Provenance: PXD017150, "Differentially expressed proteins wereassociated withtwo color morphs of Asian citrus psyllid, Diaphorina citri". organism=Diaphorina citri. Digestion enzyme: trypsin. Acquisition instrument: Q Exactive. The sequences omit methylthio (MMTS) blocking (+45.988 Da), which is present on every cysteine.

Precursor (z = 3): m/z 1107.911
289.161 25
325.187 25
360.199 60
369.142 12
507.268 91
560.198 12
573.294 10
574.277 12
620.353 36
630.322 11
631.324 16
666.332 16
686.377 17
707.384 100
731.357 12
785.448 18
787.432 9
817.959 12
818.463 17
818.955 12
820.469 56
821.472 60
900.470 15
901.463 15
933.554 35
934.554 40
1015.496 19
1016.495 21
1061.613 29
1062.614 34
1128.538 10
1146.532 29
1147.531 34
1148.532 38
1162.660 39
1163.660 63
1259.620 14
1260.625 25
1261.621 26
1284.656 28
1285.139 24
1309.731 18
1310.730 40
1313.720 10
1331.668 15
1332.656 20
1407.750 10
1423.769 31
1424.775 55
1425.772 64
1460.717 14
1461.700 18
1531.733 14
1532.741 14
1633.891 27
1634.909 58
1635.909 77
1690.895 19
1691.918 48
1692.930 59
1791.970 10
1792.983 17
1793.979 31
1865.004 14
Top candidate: LVTDKEVDDMLAEATGPINFTQLLSLFANR
Match probability: 99%
PTMs: none
Chemical formula: C147H237N37O48S
Explained intensity: 49%
Bonds covered: 18 of 29
Order taken from the database: L1-E6, A12-A14, T15-I18, N29-R30
Peaks accounted for: 707.38: y6, 507.27: y4, 360.20: y3, 820.47: y7, 934.55: y8 iso1, 1162.66: y10, 1148.53: b10 iso2, 620.35: y5, 933.55: y8, 1062.61: y9 iso1, 1147.53: b10 iso1, 1423.77: y12, 1793.98: y16 iso2, 1146.53: b10, 1061.61: y9, 325.19: int(PIN), 289.16: y2, 1260.63: y23-NH3^2, 1016.50: b9 iso1, 1015.50: b9, 785.45: b7, 1309.73: y11, 1792.98: y16 iso1, 686.38: b6, 900.47: b8, 1259.62: b11, 1791.97: y16